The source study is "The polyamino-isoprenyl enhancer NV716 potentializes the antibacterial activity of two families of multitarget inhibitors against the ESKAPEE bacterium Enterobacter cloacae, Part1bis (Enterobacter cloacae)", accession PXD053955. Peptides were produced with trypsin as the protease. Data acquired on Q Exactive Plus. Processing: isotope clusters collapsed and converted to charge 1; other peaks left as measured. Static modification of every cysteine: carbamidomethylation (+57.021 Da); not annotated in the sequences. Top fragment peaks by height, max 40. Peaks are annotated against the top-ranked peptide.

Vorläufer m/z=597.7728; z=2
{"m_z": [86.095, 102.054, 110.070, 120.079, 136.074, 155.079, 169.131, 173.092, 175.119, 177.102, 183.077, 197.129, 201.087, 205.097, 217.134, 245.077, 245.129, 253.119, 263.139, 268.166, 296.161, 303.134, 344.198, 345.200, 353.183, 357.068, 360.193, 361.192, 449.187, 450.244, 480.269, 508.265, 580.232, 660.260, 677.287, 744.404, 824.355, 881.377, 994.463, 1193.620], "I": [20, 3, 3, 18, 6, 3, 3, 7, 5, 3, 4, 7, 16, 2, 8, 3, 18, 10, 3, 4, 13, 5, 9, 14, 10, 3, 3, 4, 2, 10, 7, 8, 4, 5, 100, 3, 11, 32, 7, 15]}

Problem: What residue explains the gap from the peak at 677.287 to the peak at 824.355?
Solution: With a residue mass of 147.068, phenylalanine (F) matches the gap of 147.068.

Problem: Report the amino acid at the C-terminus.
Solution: Arginine (R)

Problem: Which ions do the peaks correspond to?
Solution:
- y1 +R, 175.12
- y4 +MCN, 580.23
- y5 +P, 677.29
- y6 +F, 824.36
- y7 +G, 881.38
- y8 +L, 994.46
- b2 +EA, 201.09
- y5-NH3, 660.26
- b2-H2O, 183.08
- b3-H2O, 296.16
- b4-H2O, 353.18
- a1, 102.05
- a2, 173.09
- int. GF-CO, 177.10
- int. GF, 205.10
- int. FP-CO, 217.13
- int. FP, 245.13
- imm L/I, 86.10
- imm F, 120.08

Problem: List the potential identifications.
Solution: EALGFPMCNR 99%

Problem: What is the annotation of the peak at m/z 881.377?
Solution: At m/z 881.377 the ion is y7, which denotes the last 7 residues (GFPMCNR), charge 1+.

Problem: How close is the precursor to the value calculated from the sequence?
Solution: The theoretical value, m/z 597.7734, yields a relative error of -0.9 ppm.